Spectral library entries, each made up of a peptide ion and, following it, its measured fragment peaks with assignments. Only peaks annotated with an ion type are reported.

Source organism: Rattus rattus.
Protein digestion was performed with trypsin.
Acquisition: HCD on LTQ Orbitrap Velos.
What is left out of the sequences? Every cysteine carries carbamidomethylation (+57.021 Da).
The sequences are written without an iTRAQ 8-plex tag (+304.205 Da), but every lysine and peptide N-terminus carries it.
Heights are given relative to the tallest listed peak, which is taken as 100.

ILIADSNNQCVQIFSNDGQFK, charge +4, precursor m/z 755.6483
101.07	12	imm(Q)
202.08	9	int. SN
228.13	13	int. VQ
230.08	9	int. ND
232.11	13	int. CV-CO
260.11	9	int. CV
305.21	19	whole tag
317.11	9	int. DSN
388.17	19	int. QCV
390.30	8	a1
418.29	88	b1
451.32	94	y1
531.38	100	b2
598.38	79	y2
644.46	72	b3
715.50	31	b4
783.46	19	y4
830.53	26	b5
1031.61	12	b7
1099.57	9	y7
Confidence: 99%

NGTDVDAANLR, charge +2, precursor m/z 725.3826
112.09	12	imm(R-NH3)
158.09	47	y1-NH3
175.12	100	y1
256.09	14	int. GTD-H2O
257.12	23	int. AAN
258.11	14	int. DAA
271.18	21	y2-NH3
274.10	9	int. GTD
288.20	25	y2
330.13	9	int. DVD
385.22	13	y3-NH3
419.25	13	b1
544.32	52	y5
692.35	24	b4
906.44	9	b6
Confidence: 99%

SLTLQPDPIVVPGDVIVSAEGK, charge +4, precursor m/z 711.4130
183.15	34	int. PI-CO
211.14	34	int. PI
213.09	40	int. PD
270.11	62	int. PGD
310.14	16	int. PDP
310.21	43	int. PIV
369.18	54	int. VPGD
392.24	21	b1
409.28	19	int. PIVV
423.22	21	int. PDPI
451.32	23	y1
482.26	24	int. PGDVI
505.33	27	b2
508.34	78	y2
522.29	25	int. PDPIV
581.33	16	int. PGDVIV
588.36	57	b3-H2O
606.37	62	b3
619.37	11	y3-H2O
621.36	26	int. PDPIVV
637.38	38	y3
701.45	14	b4-H2O
708.42	24	y4
719.46	35	b4
795.45	52	y5
847.52	100	b5
894.52	25	y6
1059.59	43	b7
Confidence: 99%